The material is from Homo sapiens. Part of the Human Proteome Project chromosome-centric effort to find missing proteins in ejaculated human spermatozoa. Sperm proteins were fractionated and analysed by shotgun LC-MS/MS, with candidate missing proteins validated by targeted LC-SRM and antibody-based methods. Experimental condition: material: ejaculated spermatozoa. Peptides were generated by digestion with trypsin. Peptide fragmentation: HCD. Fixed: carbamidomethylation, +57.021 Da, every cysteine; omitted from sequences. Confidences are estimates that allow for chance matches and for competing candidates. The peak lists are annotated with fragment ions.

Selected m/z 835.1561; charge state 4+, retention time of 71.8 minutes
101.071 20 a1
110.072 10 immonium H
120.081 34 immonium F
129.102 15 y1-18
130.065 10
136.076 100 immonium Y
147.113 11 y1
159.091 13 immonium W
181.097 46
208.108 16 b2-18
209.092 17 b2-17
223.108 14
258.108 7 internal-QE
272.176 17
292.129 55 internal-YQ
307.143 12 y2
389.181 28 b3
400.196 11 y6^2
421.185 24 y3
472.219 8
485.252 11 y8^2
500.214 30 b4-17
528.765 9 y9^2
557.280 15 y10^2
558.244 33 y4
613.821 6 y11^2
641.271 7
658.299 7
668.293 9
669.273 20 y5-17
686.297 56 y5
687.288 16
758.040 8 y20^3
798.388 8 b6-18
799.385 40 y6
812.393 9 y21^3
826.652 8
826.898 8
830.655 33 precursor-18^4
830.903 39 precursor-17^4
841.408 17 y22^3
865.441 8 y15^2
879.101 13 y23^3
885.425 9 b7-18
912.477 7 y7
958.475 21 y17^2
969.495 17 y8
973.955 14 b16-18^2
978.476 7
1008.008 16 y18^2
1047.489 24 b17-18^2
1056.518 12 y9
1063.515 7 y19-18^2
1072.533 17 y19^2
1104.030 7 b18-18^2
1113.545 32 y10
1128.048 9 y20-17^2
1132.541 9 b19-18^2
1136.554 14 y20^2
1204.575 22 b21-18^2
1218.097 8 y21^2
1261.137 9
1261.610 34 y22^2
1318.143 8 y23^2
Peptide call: QPYQWLSYQEVADRAEFLGSGLLQHNCK (confident)
Modifications: only the fixed ones
Elemental formula: C149H221N41O45S
Monoisotopic mass: 3336.5986 Da
Precursor mass error: -1.0 ppm
Bonds covered: 20 of 27
Protein match: Long-chain-fatty-acid--CoA ligase 6 (ACSL6, Q9UKU0)
Location: 116-143